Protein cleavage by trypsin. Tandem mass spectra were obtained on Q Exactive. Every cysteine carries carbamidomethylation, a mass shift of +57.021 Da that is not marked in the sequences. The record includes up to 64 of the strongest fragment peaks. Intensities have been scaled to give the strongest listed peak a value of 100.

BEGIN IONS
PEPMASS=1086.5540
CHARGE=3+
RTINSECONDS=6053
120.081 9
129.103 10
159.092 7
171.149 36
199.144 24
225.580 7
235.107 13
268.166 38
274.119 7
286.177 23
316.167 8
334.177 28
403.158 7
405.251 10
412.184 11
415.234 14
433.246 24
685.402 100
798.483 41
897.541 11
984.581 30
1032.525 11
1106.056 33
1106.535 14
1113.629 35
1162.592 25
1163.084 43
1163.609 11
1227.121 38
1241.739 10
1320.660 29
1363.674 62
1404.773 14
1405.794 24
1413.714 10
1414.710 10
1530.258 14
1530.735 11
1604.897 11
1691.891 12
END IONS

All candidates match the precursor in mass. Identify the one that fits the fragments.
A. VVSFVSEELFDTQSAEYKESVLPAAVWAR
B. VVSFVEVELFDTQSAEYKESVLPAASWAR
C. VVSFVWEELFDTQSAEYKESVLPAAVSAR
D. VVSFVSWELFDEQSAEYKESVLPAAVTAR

Best fit: D

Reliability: 99%
Explained peaks:
m/z 685.402: y7
m/z 798.483: y8
m/z 897.541: y9
m/z 984.581: y10
m/z 1113.629: y11
m/z 1241.739: y12
m/z 1404.773: y13
m/z 1691.891: y16
m/z 1032.525: y19++
m/z 1106.056: y20++
m/z 1162.592: y21++
m/z 1227.121: y22++
m/z 1363.674: y24++
m/z 1530.258: y27++
m/z 199.144: b2
m/z 286.177: b3
m/z 433.246: b4
m/z 268.166: b3-H2O
m/z 415.234: b4-H2O
m/z 171.149: a2
m/z 405.251: a4
m/z 235.107: SF internal
m/z 274.119: SW internal
m/z 316.167: VSF-H2O internal
m/z 334.177: VSF internal
m/z 120.081: Imm-F
m/z 159.092: Imm-W
m/z 1163.084: y21++ iso1